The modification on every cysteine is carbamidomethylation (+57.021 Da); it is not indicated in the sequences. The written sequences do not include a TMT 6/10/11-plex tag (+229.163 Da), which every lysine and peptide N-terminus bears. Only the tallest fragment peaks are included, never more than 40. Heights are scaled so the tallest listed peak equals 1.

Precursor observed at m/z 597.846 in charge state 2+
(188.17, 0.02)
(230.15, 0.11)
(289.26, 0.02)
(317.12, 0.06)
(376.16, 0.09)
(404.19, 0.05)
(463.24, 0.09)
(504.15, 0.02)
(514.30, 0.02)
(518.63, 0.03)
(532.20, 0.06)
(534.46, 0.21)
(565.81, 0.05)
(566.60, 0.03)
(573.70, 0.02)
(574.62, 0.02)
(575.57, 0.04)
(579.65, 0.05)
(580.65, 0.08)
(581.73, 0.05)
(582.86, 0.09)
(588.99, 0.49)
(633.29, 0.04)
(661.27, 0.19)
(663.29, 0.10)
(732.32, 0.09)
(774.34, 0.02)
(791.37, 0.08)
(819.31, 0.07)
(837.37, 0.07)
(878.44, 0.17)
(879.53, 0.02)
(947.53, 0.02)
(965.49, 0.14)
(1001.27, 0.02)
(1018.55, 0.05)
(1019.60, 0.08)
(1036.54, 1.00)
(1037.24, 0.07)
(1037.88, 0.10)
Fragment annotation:
y2 +SK 463.24
y3 +A 534.46
y4 +E 663.29
y6 +SQ 878.44
b1 +S 317.12
b2 +S 404.19
b3 +Q 532.20
b4 +E 661.27
b5 +A 732.32
b6 +S 819.31
y5-17 774.34
b3-18 514.30
a3 504.15
a4 633.29
y1 or a2 376.16
prec-18^2 588.99
y6 M+1 879.53
Peptide call: SSQEASK, 0.99
Mods: only the fixed ones; Elemental formula: C44[13C]8H89N11[15N]2O18; Intensity explained: 44%; Backbone bonds with an ion: 6 of 6; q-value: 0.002; Protein: Biosynthetic arginine decarboxylase (speA, Q8XCX9); Location: 28-34; Taxon: Escherichia coli; Neutral mass: 1193.677 Da; Residues whose order the peaks leave open: none

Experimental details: organism=Escherichia coli. The sample: strain: DH5-alpha; material: cell lysate digest; medium: LB broth. Digestion was done with trypsin. Fragmentation: CID; instrument: Orbitrap Fusion. Fragment m/z values are accurate only to about 0.5.